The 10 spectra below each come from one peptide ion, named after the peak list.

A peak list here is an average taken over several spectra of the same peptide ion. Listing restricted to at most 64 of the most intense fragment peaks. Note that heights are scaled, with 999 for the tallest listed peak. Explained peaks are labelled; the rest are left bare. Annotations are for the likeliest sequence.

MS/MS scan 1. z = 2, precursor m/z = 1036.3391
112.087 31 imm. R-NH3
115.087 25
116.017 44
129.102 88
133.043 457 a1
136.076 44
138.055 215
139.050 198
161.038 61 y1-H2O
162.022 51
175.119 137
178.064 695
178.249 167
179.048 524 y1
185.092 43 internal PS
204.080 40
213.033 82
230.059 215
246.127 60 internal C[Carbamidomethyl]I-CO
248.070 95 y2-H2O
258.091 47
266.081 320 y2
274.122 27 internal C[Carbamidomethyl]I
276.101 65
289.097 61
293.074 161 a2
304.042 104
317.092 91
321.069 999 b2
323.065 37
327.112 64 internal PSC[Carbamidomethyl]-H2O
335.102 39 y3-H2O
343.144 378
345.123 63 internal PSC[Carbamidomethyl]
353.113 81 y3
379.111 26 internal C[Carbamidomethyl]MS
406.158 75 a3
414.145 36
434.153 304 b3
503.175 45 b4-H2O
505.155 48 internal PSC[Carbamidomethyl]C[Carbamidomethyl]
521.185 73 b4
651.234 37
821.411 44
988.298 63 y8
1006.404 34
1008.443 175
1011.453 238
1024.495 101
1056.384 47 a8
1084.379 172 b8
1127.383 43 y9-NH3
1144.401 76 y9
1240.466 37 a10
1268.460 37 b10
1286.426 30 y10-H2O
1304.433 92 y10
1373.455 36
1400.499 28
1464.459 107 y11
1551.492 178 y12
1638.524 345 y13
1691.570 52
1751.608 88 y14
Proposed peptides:
  C[Carbamidomethyl]C[Carbamidomethyl]ISSC[Carbamidomethyl]C[Carbamidomethyl]RPSC[Carbamidomethyl]C[Carbamidomethyl]MSSC[Carbamidomethyl] [99%]

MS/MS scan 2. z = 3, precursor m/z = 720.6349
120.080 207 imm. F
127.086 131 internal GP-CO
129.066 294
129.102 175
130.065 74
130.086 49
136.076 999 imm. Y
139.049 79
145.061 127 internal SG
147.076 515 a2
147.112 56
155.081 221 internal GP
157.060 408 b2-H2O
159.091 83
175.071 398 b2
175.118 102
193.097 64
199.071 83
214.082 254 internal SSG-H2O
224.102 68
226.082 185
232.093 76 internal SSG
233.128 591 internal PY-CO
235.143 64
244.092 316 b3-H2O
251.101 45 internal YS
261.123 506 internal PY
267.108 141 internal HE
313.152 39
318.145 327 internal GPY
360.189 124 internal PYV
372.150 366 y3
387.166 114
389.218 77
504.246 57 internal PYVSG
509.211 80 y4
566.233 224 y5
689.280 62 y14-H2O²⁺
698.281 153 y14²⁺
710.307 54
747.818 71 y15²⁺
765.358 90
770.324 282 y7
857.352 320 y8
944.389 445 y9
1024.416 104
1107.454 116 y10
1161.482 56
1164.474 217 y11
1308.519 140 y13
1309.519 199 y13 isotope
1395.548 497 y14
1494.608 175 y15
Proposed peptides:
  SSSSGPYVSGSGYSSGFGHHES [99%]

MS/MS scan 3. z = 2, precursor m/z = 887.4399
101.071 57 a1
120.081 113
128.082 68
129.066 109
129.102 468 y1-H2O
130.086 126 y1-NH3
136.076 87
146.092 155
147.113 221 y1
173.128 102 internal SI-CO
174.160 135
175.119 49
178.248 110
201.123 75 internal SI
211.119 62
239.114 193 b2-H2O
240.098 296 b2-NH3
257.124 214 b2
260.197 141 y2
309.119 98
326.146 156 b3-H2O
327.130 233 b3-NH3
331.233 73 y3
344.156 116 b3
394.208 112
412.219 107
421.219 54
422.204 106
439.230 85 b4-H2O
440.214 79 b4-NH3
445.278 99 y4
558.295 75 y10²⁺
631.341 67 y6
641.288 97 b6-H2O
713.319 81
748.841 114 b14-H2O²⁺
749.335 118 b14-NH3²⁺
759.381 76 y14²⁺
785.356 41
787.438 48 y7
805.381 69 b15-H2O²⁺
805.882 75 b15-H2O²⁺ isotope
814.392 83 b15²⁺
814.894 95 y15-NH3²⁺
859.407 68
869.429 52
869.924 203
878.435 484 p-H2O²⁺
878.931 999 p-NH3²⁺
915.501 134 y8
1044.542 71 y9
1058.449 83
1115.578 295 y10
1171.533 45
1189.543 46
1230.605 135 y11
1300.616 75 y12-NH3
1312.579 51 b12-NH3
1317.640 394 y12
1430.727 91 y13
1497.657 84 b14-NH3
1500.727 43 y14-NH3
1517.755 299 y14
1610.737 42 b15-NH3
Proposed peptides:
  QQSISDAEQRGENALK [99%]

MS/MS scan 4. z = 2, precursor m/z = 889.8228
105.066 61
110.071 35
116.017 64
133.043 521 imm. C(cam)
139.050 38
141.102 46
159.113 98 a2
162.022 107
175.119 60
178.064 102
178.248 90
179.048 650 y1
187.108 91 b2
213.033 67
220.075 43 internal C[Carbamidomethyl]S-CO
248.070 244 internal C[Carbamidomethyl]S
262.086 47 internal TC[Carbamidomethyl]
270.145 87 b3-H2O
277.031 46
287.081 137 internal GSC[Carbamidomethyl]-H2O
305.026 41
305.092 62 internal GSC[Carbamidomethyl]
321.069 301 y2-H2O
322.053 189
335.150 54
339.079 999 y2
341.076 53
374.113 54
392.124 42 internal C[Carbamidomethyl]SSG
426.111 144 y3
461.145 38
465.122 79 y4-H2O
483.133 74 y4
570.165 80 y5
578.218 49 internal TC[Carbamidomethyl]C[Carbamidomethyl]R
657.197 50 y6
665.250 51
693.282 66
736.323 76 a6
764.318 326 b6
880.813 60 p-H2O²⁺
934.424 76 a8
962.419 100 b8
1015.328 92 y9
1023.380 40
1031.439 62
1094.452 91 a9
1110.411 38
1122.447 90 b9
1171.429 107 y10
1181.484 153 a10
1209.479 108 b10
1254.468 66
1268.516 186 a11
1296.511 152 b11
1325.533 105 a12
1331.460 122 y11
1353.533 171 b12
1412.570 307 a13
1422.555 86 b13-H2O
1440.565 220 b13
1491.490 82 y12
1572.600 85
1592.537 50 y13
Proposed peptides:
  VSTC[Carbamidomethyl]C[Carbamidomethyl]RPTC[Carbamidomethyl]SSGSC[Carbamidomethyl]C[Carbamidomethyl] [99%]

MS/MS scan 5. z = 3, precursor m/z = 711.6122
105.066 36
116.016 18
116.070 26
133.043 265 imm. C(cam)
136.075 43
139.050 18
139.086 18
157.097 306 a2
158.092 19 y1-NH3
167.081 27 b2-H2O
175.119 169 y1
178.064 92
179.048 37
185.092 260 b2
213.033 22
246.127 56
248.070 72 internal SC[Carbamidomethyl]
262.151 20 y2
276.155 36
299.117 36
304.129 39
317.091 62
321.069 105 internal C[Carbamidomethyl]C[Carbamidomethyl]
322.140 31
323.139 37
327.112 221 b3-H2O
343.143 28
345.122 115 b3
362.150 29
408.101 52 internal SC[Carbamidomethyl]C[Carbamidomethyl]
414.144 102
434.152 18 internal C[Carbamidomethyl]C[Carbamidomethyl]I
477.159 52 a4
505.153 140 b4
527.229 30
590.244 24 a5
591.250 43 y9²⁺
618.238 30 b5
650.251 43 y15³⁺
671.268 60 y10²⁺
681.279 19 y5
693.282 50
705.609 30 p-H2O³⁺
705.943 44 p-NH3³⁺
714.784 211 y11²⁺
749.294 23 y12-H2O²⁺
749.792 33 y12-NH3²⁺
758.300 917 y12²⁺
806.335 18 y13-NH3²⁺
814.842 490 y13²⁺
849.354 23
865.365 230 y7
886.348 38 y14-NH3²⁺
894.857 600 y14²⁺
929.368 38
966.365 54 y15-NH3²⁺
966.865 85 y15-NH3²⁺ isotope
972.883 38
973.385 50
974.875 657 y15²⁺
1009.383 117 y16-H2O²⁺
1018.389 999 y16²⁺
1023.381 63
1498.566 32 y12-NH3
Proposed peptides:
  PSC[Carbamidomethyl]C[Carbamidomethyl]ISSC[Carbamidomethyl]C[Carbamidomethyl]RPSC[Carbamidomethyl]C[Carbamidomethyl]VSR [99%]

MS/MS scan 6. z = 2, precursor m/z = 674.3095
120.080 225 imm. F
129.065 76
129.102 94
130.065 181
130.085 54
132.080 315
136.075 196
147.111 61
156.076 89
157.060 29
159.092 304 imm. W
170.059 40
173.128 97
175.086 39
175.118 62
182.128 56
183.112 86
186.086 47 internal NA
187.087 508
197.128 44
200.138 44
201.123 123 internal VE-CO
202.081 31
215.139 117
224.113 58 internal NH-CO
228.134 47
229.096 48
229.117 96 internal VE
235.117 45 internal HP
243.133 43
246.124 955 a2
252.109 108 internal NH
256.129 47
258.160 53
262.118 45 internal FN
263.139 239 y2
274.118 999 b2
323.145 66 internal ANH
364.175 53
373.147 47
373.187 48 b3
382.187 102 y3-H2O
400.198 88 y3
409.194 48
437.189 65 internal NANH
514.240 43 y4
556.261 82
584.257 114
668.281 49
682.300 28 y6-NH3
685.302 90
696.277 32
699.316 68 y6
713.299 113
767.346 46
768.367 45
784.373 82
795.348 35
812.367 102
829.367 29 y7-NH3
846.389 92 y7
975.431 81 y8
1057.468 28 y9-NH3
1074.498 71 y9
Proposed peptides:
  SWVEFNANHPF [99%]

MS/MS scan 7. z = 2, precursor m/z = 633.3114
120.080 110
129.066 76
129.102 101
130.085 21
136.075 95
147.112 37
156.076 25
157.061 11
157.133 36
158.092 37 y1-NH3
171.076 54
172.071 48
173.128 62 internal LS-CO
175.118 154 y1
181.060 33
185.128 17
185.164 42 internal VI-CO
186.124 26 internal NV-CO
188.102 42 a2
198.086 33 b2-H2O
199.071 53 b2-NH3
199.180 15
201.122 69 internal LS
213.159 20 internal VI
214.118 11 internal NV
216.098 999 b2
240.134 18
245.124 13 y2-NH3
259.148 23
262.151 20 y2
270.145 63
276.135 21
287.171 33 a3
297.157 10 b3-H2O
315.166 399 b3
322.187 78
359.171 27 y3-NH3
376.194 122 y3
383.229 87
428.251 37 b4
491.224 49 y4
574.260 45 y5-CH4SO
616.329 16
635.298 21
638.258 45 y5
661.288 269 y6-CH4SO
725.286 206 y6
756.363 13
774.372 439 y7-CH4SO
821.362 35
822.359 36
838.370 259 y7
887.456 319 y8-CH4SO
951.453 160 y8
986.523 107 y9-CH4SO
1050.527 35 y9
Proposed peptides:
  TNVILSM[Oxidation]DNSR [99%]

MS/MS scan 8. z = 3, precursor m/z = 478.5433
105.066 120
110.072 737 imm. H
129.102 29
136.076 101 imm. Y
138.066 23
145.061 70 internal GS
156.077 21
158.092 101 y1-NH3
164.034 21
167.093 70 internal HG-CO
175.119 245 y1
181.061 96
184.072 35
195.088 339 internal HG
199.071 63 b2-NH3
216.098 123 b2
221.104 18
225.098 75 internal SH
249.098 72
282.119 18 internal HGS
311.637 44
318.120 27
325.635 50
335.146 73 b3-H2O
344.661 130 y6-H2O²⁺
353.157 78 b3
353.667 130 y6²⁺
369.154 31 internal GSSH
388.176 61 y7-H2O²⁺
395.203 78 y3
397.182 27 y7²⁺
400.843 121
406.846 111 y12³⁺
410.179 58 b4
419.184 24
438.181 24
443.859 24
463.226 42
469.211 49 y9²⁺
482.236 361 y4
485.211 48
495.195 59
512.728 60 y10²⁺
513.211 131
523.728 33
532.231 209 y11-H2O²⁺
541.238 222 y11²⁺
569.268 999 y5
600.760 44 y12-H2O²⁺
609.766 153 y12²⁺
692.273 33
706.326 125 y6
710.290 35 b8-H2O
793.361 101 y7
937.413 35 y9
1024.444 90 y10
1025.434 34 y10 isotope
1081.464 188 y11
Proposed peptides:
  SQHGSGSSHSSGYR [99%]

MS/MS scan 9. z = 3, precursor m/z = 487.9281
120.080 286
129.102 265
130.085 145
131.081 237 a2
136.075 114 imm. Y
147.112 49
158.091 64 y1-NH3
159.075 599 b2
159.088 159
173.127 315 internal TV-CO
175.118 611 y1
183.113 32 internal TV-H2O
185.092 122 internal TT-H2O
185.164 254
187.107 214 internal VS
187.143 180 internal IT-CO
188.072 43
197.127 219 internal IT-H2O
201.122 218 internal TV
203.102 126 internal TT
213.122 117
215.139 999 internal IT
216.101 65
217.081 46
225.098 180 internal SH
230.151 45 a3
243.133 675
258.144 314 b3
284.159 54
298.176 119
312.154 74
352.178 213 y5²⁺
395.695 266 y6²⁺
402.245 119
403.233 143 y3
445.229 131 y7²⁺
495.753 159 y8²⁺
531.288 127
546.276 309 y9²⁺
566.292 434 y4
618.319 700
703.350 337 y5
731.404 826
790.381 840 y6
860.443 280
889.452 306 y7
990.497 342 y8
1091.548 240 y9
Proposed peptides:
  TGVITTVSHYLDR [99%]

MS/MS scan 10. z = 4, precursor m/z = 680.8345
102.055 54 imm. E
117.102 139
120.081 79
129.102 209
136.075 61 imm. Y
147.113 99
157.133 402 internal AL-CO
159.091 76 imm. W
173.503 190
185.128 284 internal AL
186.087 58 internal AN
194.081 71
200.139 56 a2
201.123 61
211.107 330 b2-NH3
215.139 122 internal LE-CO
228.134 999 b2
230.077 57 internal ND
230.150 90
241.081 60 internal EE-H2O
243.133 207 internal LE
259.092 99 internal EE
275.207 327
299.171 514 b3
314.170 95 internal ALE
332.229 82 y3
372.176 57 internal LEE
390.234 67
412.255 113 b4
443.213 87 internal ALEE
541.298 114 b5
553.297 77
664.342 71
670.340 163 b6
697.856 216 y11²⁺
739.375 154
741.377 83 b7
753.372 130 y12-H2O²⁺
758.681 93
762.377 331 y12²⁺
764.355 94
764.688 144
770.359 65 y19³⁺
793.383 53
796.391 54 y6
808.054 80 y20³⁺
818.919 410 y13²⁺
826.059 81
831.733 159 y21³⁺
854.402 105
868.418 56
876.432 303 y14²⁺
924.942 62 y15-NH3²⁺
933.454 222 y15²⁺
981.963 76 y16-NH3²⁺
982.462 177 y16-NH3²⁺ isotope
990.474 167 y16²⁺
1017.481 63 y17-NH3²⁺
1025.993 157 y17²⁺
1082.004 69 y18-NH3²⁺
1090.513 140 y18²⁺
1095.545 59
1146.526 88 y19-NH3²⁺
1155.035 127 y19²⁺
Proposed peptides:
  VQALEEANNDLENKIQDWYDKKG [99%]

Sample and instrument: Sample species: Homo sapiens. Ion dissociation was performed by HCD.